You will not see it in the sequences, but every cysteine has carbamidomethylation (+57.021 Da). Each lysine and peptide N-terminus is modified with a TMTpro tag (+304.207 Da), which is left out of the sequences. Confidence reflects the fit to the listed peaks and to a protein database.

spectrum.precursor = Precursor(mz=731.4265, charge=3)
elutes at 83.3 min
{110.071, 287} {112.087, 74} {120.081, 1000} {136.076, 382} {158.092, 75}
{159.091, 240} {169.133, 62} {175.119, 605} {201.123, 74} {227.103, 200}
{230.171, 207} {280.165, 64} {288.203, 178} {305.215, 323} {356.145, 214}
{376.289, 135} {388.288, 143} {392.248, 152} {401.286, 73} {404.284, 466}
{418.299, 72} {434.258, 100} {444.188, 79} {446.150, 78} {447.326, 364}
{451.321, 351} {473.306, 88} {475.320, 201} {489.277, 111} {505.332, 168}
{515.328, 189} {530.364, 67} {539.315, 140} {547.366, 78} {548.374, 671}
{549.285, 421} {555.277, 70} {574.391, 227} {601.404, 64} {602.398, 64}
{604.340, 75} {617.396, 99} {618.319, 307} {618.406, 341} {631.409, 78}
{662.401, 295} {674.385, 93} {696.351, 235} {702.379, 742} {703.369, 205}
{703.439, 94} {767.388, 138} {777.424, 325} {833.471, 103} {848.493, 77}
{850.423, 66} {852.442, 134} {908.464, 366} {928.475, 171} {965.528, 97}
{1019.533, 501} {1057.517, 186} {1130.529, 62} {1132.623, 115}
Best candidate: VAVGSDADLVIWNPK, 99%
Modifications: only the fixed ones; Molecular formula: C88[13C]14H164N20[15N]4O28; Bonds covered: 10 of 14; Stretches of unproven order: S5-D6, A7-D8, V10-I11, W12-N13
Assignments: 159.091: Imm-W, 305.215: cleaved tag, 376.289: a1, 404.284: b1, 447.326: a2, 451.321: y1, 475.320: b2, 530.364: y2-H2O, 548.374: y2, 574.391: b3, 631.409: b4, 833.471: b6, 848.493: y4, 1019.533: b8, 1132.623: b9

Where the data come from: The sample was sourced from Homo sapiens. Proteins were proteolysed with trypsin. MS2 fragmentation method: HCD.